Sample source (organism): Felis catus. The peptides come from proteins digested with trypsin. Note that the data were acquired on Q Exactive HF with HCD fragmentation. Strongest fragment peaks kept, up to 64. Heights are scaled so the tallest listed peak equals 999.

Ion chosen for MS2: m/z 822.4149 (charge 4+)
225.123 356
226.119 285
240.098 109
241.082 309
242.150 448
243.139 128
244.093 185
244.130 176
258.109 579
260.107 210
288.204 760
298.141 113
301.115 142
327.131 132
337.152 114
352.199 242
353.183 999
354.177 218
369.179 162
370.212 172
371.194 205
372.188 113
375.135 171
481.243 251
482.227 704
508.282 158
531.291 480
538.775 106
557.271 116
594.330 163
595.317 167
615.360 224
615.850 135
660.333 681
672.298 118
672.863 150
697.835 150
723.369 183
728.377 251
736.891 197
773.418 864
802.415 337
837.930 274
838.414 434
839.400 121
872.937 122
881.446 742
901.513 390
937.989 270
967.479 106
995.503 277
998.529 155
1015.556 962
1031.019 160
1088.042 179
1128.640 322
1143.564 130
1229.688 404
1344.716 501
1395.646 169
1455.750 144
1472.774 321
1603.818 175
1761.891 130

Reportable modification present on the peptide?
The answer is no.

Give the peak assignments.
b2-NH3 = 225.123 | int QE-H2O = 240.098 | b2 = 242.150 | int QD = 244.093 | int DK = 244.130 | int QE = 258.109 | int MQ = 260.107 | y2 = 288.204 | int NAD = 301.115 | b3-H2O = 352.199 | b3-NH3 = 353.183 | b3 = 370.212 | int LQE = 371.194 | int DKQ = 372.188 | int MQD = 375.135 | b4-H2O = 481.243 | b4-NH3 = 482.227 | y8++ = 508.282 | y4 = 531.291 | b5-H2O = 594.330 | y5 = 660.333 | y11++ = 672.863 | b12-H2O++ = 697.835 | b6-H2O = 723.369 | y12-NH3++ = 728.377 | y12++ = 736.891 | y6 = 773.418 | y13++ = 802.415 | y14++ = 837.930 | y15-NH3++ = 872.937 | y15++ = 881.446 | y7 = 901.513 | y16++ = 937.989 | b8-NH3 = 967.479 | y17++ = 995.503 | y8-NH3 = 998.529 | y8 = 1015.556 | y18++ = 1031.019 | y19++ = 1088.042 | y9 = 1128.640 | y20-NH3++ = 1143.564 | y10 = 1229.688 | y11 = 1344.716 | b12-NH3 = 1395.646 | y12-NH3 = 1455.750 | y12 = 1472.774 | y13 = 1603.818 | y15 = 1761.891

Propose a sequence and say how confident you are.
QLQELEDKQNADISAMQDTINKLENELR
Confidence: near certain, 99%

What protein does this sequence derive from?
Neurofilament light polypeptide (NEFL, A0ABI7YWN3), residues 354 to 381.

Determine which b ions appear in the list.
b2 and b3.

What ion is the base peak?
The signal at m/z 353.183 is annotated b3-NH3: the first 3 residues (QLQ), charge 1+ after loss of ammonia.

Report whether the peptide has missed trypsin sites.
Missed sites: 2, after K8 and K22.